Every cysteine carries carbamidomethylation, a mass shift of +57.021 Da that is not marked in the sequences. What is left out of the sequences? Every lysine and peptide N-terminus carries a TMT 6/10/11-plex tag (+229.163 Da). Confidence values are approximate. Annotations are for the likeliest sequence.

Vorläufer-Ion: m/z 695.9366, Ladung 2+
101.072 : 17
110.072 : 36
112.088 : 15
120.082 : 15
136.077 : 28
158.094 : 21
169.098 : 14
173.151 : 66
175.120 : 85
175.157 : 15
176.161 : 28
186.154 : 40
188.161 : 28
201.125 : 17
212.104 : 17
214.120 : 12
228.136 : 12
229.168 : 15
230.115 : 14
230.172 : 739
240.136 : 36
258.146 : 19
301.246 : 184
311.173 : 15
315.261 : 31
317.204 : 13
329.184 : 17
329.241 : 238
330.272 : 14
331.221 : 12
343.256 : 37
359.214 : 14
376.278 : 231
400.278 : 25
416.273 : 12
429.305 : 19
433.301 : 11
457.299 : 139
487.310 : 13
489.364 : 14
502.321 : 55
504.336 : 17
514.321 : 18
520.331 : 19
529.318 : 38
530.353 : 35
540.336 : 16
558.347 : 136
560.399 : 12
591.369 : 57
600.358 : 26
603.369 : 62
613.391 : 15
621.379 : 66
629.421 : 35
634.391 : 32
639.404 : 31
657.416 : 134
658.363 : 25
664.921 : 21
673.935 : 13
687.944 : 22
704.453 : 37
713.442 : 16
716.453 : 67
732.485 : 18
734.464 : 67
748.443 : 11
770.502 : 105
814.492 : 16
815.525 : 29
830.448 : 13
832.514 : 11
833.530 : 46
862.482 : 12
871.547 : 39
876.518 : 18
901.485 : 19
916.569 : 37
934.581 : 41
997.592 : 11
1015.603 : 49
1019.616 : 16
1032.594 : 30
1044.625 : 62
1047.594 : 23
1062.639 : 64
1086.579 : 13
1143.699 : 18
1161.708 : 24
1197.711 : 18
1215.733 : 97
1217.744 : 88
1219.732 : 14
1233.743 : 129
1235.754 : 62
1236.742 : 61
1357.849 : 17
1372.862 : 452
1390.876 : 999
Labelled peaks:
y1: 376.278
y2: 489.364
y3: 560.399
y5: 732.485
y6: 833.530
y9: 1062.639
b1: 329.241
b2: 400.278
b3: 487.310
b4: 558.347
b9: 1015.603
y6-H2O: 815.525
y9-H2O: 1044.625
b4-H2O: 540.336
b9-H2O: 997.592
a1: 301.246
a4: 530.353
prec: 1390.876
intact tag: 230.172
Best hit: VASATATALK
Est. probability: 99%
Modified residues: only the fixed ones
Formula: C56[13C]8H113N13[15N]2O18
Explained intensity: 48%
Bond coverage: 8 of 9
Species: Cupriavidus necator

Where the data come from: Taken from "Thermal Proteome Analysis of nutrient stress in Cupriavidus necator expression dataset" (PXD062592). Taxon: Cupriavidus necator H16. Sample conditions: strain: H16; material: cells. Proteolytic enzyme: trypsin. Acquisition was done on Q Exactive. The peak lists were processed by MaxQuant, which moves fragments of known charge to their 1+ m/z.